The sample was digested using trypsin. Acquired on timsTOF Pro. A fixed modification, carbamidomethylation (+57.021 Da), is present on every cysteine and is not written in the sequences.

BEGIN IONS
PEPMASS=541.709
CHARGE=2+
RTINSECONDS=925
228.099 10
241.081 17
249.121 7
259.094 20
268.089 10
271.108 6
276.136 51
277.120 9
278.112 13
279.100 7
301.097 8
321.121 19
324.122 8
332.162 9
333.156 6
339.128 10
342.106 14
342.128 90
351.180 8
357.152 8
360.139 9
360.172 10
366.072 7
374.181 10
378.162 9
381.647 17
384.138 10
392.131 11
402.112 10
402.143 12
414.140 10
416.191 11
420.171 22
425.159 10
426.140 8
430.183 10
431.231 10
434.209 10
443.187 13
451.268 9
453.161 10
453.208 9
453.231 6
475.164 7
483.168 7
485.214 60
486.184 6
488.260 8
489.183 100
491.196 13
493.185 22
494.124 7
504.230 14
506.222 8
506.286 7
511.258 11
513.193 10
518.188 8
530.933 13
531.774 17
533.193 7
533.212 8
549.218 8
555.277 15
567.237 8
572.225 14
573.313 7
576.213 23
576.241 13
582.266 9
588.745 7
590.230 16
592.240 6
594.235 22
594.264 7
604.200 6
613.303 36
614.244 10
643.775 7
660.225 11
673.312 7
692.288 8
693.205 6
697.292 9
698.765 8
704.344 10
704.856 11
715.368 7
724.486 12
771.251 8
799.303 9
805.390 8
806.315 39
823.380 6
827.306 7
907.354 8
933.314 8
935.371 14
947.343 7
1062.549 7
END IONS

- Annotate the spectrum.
  489.183: y4 | 342.128: internal PDE | 276.136: b2 | 806.315: b7 | 493.185: b4 | 594.235: b5 | 259.094: y2-H2O | 590.230: y5 | 572.225: y5-H2O | 392.131: y3 | 324.122: internal PDE-H2O | 533.193: p-NH3 2+ | 333.156: b3

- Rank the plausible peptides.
  FQGCTPDEE
Chance of being right: 0.99

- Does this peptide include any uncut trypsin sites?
  Missed cleavages: none.